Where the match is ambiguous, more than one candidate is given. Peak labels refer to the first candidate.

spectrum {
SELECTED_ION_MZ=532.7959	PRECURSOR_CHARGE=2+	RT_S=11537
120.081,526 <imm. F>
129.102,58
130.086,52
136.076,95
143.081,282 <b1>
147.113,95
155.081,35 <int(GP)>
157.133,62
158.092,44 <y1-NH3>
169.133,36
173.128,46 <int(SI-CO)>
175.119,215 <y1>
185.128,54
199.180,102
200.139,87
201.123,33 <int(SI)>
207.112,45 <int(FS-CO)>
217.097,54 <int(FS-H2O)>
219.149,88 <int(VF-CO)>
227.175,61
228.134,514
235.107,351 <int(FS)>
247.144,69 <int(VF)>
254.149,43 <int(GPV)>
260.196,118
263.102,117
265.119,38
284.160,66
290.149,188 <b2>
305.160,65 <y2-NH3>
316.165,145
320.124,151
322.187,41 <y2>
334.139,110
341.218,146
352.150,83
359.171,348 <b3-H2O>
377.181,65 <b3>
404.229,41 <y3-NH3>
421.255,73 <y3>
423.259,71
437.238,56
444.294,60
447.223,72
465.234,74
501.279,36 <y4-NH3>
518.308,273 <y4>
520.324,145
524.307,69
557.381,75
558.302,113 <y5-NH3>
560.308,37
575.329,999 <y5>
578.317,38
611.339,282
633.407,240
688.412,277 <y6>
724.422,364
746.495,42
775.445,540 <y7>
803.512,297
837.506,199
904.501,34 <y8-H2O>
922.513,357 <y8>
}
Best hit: (carb)-VFSIGPVFR (prob. 99%)
Explained intensity: 55%
Source protein: Aspartate--tRNA ligase, cytoplasmic (DARS1, P14868)
Position in protein: 265-273
Precursor neutral mass: 1063.577 Da
Stretches of unproven order: none

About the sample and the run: The biological source of the sample is Homo sapiens. For digestion, trypsin was used. Precursors were fragmented using HCD.